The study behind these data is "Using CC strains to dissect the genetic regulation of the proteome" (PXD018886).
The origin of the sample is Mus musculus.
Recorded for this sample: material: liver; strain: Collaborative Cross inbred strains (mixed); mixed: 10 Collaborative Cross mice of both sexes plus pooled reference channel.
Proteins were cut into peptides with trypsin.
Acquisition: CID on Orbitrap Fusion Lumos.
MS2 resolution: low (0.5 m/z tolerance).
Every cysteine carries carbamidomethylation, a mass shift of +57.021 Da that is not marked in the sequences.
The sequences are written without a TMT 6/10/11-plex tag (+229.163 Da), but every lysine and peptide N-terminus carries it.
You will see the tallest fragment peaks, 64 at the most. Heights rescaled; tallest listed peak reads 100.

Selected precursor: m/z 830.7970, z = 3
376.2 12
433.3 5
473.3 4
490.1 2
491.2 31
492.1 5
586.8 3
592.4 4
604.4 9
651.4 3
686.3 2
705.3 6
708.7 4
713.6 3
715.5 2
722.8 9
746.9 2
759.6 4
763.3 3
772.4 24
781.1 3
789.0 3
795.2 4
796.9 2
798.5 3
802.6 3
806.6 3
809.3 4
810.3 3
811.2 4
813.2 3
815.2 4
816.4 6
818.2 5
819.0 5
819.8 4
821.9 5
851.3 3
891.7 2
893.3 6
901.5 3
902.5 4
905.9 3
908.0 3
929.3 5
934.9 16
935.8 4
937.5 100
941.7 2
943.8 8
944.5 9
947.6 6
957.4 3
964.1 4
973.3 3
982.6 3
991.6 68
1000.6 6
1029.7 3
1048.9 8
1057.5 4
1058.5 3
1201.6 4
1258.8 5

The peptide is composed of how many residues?
19 residues long.

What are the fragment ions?
- 376.2: y1
- 491.2: y2
- 604.4: y3
- 947.6: y6
- 715.5: b4
- 944.5: b7
- 1201.6: b10
- 1258.8: b11
- 722.8: b12²⁺
- 1000.6: b17²⁺
- 473.3: y2-H2O
- 934.9: b16-H2O²⁺
- 991.6: b17-H2O²⁺
- 1048.9: b18-H2O²⁺
- 772.4: b5 or b13²⁺
- 492.1: y2 isotope

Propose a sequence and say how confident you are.
ILVCGGDGTVGWVLETIDK (prob. 99%)

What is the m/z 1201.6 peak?
At m/z 1201.6 the ion is b10, which denotes the first 10 residues (ILVCGGDGTV), charge 1+.